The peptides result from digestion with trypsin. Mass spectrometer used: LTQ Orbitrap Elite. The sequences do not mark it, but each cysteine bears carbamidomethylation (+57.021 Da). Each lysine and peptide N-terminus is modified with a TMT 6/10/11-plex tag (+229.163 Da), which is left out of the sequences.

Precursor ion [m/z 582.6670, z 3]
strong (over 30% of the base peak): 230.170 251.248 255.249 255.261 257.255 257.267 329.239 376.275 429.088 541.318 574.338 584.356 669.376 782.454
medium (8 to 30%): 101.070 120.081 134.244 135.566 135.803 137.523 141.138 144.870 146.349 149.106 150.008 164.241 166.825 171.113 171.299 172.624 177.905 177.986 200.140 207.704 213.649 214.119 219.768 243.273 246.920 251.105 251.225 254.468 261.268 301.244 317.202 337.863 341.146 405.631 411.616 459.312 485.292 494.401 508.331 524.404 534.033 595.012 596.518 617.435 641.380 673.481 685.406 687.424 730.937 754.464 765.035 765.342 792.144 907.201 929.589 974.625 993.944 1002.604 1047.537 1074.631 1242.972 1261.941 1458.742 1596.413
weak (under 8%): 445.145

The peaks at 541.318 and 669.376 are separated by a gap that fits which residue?
The gap amounts to 128.058; the matching residue is glutamine (Q) at residue mass 128.059.

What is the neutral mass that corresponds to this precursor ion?
By the relation M = (m/z − 1.00728) × 3, M is 1744.979 Da.

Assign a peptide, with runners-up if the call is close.
VPDQLVNLDM(ox)K, probability 0.95

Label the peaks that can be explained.
101.070 -> Imm-Q, 230.170 -> cleaved tag, 301.244 -> a1+, 329.239 -> b1+, 376.275 -> y1+, 459.312 -> y2-CH4SO+, 541.318 -> b3+, 574.338 -> y3-CH4SO+, 641.380 -> a4+, 669.376 -> b4+, 687.424 -> y4-CH4SO+, 754.464 -> a5+, 782.454 -> b5+

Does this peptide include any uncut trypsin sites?
Zero.

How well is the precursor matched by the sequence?
A theoretical m/z of 582.6672 puts the error at -0.4 ppm.